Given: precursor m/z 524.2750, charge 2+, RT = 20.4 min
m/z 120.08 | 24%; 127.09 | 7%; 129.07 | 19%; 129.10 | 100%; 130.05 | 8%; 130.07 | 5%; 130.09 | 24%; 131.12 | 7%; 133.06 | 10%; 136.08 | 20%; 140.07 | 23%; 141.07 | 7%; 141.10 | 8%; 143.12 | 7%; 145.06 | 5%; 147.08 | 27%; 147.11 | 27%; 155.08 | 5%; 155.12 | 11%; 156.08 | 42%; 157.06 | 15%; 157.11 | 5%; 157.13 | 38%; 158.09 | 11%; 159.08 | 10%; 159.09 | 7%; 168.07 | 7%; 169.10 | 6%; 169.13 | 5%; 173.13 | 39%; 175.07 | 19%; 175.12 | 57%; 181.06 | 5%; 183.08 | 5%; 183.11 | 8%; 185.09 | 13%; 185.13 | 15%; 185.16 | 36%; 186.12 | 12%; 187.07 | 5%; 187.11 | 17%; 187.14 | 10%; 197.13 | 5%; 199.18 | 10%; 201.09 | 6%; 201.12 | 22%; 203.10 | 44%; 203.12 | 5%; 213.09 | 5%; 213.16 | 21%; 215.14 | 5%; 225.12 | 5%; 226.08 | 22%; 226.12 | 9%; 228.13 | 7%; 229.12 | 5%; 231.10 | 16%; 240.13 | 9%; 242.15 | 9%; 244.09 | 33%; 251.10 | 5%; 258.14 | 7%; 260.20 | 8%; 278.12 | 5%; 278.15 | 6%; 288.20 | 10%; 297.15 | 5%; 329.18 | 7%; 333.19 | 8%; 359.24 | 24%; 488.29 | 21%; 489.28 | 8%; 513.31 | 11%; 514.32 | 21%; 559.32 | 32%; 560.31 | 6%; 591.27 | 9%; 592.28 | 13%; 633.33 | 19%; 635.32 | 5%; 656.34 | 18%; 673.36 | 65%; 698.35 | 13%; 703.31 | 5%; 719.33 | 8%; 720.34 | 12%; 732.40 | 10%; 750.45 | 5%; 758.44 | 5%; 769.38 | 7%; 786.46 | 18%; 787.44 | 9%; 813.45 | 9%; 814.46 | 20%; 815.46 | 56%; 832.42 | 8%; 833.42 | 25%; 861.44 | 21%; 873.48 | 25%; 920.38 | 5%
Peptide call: SSSLNAEAIR [firm]
Calculated mass: 1046.5356 Da
Error: -0.2 ppm
Cleavages seen: 7 of 9
Source protein: Spectrin beta chain, non-erythrocytic 1 (Sptbn1, Q62261)
Organism: Mus musculus
Measured neutral mass: 1046.535 Da
Fragment assignments: y1 at 175.12, y2 at 288.20, y3 at 359.24, y4 at 488.29, y5 at 559.32, y6 at 673.36, y8 at 873.48, b2 at 175.07, y1-H2O at 157.11, y1-NH3 at 158.09, y6-NH3 at 656.34, b2-H2O at 157.06, b3-H2O at 244.09, a2 at 147.08

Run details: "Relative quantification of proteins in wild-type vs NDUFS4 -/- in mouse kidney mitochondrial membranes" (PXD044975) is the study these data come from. In terms of species, the sample is from Mus musculus. Experimental condition: material: kidney mitochondrial membranes; genotype: Ndufs4 knockout (-/-); health: Leigh syndrome model; time: age 4-5 weeks. Enzyme used for proteolysis: trypsin. Data were collected with HCD fragmentation on Q Exactive HF.